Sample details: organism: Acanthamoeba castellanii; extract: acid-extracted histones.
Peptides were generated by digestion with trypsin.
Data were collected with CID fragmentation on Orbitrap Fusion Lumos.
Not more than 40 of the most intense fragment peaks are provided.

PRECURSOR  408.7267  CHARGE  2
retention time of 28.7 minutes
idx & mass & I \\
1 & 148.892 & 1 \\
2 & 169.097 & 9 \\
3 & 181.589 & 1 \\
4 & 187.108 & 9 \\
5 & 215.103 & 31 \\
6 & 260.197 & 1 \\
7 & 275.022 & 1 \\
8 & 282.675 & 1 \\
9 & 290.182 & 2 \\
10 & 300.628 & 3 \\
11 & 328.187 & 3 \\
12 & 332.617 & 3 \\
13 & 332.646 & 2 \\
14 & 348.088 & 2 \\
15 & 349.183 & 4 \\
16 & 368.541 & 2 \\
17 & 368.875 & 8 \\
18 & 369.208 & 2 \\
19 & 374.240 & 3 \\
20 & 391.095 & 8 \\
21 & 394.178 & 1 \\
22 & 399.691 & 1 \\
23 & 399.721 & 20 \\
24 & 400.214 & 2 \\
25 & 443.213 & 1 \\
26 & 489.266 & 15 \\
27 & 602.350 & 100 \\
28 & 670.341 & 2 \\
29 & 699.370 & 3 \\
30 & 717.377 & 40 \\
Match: VDLDNIK
How sure: 99%
Mods: none
Molecular formula: C35H61N9O13
Error: -0.0 ppm
Explained intensity: 82%
Bond coverage: 6 of 6
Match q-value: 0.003
Neutral mass: 815.439 Da
Residues whose order the peaks leave open: none
Ion assignments:
- a2, 187.108
- b2, 215.103
- y2, 260.197
- b3, 328.187
- y3, 374.240
- prec-H2O(2+), 399.721
- prec-NH3(2+), 400.214
- b4, 443.213
- y4, 489.266
- y5, 602.350
- b6, 670.341
- y6-H2O, 699.370
- y6, 717.377